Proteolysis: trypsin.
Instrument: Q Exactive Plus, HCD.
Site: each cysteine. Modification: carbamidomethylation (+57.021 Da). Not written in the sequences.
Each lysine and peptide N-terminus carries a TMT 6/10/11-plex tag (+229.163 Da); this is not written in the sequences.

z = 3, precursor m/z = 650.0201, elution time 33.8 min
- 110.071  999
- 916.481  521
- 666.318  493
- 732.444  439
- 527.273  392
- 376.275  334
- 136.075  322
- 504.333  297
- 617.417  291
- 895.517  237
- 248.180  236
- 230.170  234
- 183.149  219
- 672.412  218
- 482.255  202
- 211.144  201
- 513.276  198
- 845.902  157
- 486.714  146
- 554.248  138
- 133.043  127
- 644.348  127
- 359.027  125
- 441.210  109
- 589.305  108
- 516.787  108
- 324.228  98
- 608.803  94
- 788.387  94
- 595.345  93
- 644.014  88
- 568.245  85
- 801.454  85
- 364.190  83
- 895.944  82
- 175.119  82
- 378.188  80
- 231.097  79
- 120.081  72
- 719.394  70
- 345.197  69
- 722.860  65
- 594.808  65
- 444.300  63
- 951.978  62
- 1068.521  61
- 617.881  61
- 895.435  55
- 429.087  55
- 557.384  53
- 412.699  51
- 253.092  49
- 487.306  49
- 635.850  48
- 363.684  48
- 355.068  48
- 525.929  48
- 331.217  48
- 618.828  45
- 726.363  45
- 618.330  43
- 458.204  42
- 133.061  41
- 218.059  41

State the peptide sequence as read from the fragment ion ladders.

The precursor ion at m/z 650.0201 carries charge 3+, so its neutral mass is 1947.038 Da.

The y series goes from the C-terminus, and its starting value is water plus a proton (19.018):
y1 376.275: +357.257 = K(+229.16)
y2 504.333: +128.058 = Q
y3 617.417: +113.084 = L/I
y4 732.444: +115.027 = D
Subtracting the last y ion from MH+: 1215.60 = residues left unassigned

b-ion series, N-terminus onward, starting at 1.007 (a proton):
b1 331.217: +330.210 = T with the terminal +229.16
b2 444.300: +113.083 = L/I
b3 557.384: +113.084 = L/I
b4 672.412: +115.028 = D
b5 801.454: +129.042 = E
b6 916.481: +115.027 = D

From b 916.481, y 732.444 and the neutral mass: 300.13 = a gap (could be H + Y, or N + W, in either order)

Putting the steps together: TLLDED[300.13]DLQK. This is not a full sequence. Read L as L or I.

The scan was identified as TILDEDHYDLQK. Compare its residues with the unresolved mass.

HY weighs 300.122, for the gap of 300.13.
Total: 1947.036 Da calculated, 1947.038 Da from the precursor.

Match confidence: near certain
What each peak is: 110.071 = imm. H | 136.075 = imm. Y | 230.170 = tag ion | 253.092 = int. DH | 331.217 = b1 | 376.275 = y1 | 444.300 = b2 | 487.306 = y2-NH3 | 504.333 = y2 | 516.787 = y6(2+) | 527.273 = b7(2+) | 557.384 = b3 | 608.803 = b8(2+) | 617.417 = y3 | 644.014 = precursor-H2O(3+) | 644.348 = precursor-NH3(3+) | 666.318 = b9(2+) | 672.412 = b4 | 722.860 = b10(2+) | 732.444 = y4 | 801.454 = b5 | 916.481 = b6